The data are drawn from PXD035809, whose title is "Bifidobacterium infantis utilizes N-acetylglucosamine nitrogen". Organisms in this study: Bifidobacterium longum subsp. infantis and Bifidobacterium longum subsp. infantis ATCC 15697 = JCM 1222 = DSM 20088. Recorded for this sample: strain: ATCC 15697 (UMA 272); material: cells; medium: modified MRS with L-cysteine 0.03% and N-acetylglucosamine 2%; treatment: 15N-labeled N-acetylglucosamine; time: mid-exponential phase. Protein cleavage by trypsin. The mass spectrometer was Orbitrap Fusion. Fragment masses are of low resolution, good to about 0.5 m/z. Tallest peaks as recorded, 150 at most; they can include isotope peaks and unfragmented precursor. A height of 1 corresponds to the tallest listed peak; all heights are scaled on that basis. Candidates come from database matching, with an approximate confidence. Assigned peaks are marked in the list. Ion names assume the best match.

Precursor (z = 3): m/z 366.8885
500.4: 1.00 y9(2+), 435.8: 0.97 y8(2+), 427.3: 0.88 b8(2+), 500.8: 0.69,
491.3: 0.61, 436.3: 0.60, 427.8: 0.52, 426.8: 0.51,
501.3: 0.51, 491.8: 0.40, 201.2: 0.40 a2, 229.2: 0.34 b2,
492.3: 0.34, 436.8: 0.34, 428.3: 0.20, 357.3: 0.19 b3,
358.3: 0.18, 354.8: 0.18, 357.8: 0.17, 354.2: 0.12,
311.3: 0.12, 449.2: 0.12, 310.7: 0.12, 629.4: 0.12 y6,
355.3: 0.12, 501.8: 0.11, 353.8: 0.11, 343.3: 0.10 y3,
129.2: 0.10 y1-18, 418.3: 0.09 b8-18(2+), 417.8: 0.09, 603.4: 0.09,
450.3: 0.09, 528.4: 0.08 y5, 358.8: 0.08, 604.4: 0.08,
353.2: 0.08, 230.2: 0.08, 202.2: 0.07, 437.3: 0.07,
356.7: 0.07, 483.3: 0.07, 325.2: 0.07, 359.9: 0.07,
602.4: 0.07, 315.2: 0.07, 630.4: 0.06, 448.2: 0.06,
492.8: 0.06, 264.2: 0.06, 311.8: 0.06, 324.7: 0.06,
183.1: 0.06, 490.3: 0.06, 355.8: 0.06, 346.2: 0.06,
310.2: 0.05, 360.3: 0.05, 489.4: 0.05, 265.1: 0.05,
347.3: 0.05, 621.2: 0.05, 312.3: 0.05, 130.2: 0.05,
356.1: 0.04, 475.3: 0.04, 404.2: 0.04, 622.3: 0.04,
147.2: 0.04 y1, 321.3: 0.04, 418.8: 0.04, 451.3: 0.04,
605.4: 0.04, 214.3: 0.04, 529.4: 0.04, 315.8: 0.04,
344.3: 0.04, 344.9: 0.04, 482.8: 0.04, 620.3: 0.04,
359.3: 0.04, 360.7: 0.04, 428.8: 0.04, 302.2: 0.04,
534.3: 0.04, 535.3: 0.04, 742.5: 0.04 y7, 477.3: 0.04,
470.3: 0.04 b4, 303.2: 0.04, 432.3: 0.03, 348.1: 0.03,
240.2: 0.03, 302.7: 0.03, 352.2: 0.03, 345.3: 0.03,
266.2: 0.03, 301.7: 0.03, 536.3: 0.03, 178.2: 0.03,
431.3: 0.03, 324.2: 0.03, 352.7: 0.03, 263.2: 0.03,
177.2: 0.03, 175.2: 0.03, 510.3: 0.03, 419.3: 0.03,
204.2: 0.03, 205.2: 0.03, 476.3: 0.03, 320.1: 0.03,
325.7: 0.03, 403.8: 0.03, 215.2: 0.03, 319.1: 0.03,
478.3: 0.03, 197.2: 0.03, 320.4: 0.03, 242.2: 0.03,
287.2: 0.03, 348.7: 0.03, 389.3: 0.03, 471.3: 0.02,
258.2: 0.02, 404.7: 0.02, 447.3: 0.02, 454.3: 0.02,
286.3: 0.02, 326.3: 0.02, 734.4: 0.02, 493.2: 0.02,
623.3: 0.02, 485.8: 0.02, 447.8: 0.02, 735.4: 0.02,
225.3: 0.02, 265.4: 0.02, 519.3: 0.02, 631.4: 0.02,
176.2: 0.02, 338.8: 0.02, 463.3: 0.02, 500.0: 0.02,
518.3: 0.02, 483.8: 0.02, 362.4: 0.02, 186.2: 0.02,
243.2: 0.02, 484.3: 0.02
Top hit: VEQITGKPVK 99%
Modified residues: none | Monoisotopic mass: 1097.6445 Da | Precursor mass error: -0.7 ppm | Bonds covered: 8 of 9 | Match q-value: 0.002 | Source protein: UDP-glucose 4-epimerase (Blon_2171, B7GN76) | Residues: 45-54 | Species: Bifidobacterium longum | Neutral mass: 1097.644 Da